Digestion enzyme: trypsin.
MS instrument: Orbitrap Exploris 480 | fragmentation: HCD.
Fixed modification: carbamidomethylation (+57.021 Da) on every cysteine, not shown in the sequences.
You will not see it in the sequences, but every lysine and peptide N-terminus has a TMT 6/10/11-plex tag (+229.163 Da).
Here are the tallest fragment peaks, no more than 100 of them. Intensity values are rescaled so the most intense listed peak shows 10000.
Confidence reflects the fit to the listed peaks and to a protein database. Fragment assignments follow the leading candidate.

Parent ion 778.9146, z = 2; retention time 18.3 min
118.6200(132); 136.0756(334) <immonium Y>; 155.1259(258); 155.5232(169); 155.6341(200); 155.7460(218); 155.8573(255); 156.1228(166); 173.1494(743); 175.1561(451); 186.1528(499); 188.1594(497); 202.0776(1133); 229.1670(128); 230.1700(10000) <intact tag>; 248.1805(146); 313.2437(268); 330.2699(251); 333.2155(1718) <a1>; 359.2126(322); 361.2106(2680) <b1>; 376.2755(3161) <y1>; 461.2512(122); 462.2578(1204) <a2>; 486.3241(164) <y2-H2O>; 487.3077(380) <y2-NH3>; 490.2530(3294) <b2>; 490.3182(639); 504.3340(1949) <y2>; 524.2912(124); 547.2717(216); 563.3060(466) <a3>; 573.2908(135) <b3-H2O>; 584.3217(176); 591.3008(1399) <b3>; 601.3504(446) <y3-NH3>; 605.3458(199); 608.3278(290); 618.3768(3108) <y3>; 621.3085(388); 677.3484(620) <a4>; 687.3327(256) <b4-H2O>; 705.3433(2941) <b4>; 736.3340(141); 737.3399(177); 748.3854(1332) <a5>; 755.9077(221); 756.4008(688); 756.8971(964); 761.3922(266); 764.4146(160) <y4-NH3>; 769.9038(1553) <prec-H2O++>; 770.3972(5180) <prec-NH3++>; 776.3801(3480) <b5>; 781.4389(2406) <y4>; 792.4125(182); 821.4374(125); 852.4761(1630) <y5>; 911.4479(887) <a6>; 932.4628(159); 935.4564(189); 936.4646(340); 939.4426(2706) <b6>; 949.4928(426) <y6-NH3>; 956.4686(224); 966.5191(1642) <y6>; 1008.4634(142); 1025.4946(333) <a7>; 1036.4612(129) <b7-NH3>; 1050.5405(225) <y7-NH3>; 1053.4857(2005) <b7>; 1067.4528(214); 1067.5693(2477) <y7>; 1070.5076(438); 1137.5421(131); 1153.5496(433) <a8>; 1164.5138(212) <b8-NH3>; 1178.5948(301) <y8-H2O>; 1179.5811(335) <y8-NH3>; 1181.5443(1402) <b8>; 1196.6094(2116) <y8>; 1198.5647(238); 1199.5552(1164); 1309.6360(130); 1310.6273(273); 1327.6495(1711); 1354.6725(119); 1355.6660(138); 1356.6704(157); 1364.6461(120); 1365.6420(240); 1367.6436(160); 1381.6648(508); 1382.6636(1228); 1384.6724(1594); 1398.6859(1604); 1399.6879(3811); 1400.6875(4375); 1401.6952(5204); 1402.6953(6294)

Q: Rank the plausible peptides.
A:
1) METNAYNQK (fairly confident)

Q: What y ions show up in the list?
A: y1, y2, y3, y4, y5, y6, y7 and y8.

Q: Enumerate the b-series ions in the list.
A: b1, b2, b3, b4, b5, b6, b7 and b8.

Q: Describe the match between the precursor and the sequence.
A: Theoretical m/z 778.9108; mass error +4.9 ppm.

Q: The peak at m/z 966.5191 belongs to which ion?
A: m/z 966.5191 is y6: the last 6 residues (NAYNQK), charge 1+.